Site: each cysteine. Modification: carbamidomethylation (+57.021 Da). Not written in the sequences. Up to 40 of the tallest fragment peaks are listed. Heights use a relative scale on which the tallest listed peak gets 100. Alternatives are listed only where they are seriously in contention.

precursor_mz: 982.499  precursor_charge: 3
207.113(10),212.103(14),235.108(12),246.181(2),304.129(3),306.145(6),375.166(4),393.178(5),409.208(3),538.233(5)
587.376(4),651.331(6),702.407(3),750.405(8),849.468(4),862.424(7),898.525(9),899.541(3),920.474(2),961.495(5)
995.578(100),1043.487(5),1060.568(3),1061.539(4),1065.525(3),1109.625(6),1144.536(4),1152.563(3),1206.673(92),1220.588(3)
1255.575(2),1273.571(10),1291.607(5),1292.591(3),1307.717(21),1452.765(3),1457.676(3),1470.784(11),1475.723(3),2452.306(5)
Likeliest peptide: AYASYGFTTVTELAYTPNPPVDEIVVK
Chance of being right: 99%
Modifications: none
Elemental formula: C137H205N29O43
Explained intensity: 83%
Bonds covered: 12 of 26
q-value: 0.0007
Precursor neutral mass: 2944.475 Da
Residues whose order the peaks leave open: A1-Y2, Y5-A14, P20-V21, E23-V25, V26-K27
Fragment matches: {"y9": 995.578, "y11": 1206.673, "y12": 1307.717, "PN internal": 212.103, "b2": 235.108, "y13": 1470.784, "a2": 207.113, "b12-H2O": 1273.571, "y8": 898.525, "b3": 306.145, "y10": 1109.625, "PPVDEI internal": 651.331, "b5-H2O": 538.233, "b10-H2O": 1043.487, "b4": 393.178, "b11-H2O": 1144.536, "y5": 587.376, "b4-H2O": 375.166, "y13-H2O": 1452.765, "PPVD internal": 409.208, "y6": 702.407, "y2": 246.181}

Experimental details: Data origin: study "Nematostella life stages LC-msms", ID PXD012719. The sample was obtained from Nematostella vectensis. Proteins were subjected to digestion with trypsin. Analysis was carried out on Q Exactive. These are deconvoluted peaks, so an ion of higher charge, the precursor included, can appear at its 1+ m/z.